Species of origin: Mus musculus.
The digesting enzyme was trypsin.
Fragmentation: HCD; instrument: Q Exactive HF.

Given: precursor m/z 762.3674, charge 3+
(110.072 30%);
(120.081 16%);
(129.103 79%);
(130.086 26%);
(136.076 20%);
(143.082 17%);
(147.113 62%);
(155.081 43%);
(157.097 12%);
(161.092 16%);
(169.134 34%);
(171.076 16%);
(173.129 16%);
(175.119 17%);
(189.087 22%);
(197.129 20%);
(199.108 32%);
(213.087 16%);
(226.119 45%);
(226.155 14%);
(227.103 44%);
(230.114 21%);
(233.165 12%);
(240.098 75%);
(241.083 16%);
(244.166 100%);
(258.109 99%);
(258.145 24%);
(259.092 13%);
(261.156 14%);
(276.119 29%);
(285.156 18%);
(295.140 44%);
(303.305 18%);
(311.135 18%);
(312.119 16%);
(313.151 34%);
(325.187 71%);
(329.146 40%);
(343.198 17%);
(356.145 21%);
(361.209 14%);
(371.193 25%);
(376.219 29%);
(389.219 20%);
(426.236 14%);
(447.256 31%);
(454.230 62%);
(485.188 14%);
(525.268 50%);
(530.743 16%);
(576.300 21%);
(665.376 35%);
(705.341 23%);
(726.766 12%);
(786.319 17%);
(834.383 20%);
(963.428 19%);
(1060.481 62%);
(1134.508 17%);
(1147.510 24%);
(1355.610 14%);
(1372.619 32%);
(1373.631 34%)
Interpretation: TSSIPVQEAPGASPEEEEATQK - 99%
Mods: none; Chemical formula: C95H153N25O40; Error: +4.2 ppm; Bonds covered: 12 of 21; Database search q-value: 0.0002; From protein: Uncharacterized protein C6orf132 homolog (Q91Z58); Neutral mass: 2284.080 Da
Annotated peaks: 129.103 (y1-H2O), 130.086 (y1-NH3), 147.113 (y1), 161.092 (a2), 171.076 (b2-H2O), 189.087 (b2), 226.119 (int(APG)), 258.109 (b3-H2O), 258.145 (y2-NH3), 276.119 (b3), 311.135 (int(QEA-H2O)), 313.151 (int(PGAS)), 325.187 (int(PVQ)), 329.146 (int(QEA)), 356.145 (int(PEE)), 371.193 (b4-H2O), 376.219 (y3), 447.256 (y4), 454.230 (int(PVQE)), 485.188 (int(PEEE)), 525.268 (int(PVQEA)), 530.743 (y9^2), 576.300 (y5), 705.341 (y6), 834.383 (y7), 963.428 (y8), 1060.481 (y9), 1147.510 (y10), 1372.619 (y13), 1373.631 (y13+i)